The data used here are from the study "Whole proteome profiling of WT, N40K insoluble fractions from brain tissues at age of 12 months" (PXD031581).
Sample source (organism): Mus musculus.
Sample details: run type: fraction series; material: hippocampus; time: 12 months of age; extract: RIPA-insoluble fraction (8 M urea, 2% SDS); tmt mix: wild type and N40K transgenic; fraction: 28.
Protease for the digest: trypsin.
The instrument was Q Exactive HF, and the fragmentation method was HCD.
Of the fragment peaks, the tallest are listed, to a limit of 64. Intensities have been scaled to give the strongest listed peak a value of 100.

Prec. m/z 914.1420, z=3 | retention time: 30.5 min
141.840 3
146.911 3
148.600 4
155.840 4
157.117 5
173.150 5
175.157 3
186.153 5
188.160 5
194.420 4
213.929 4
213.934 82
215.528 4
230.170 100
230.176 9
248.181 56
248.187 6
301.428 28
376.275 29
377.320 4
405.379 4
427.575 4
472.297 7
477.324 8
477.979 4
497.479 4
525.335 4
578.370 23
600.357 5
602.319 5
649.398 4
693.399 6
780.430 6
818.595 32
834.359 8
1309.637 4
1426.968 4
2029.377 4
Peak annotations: 376.275 [y1 +K[TMT6plex]]; 477.324 [y2 +T]; 578.370 [y3 +T]; 693.399 [y4 +D]; 780.430 [y5 +S]; 1309.637 [y10]; 472.297 [b2 +[TMT6plex]-LE]; 600.357 [b3 +Q]; 230.170 [cleaved tag]
Possible sequences:
- [TMT6plex]-LEQK[TMT6plex]EEDTSGQEQSDTTK[TMT6plex] [0.90]
Modifications: a TMT 6/10/11-plex tag on the N-terminus, a TMT 6/10/11-plex tag on K4 and a TMT 6/10/11-plex tag on K18
Elemental formula: C105[13C]12H193N26[15N]3O45
Monoisotopic mass: 2739.4019 Da
Mass error: +0.8 ppm
Cleavages seen: 8 of 17
Neutral mass: 2739.404 Da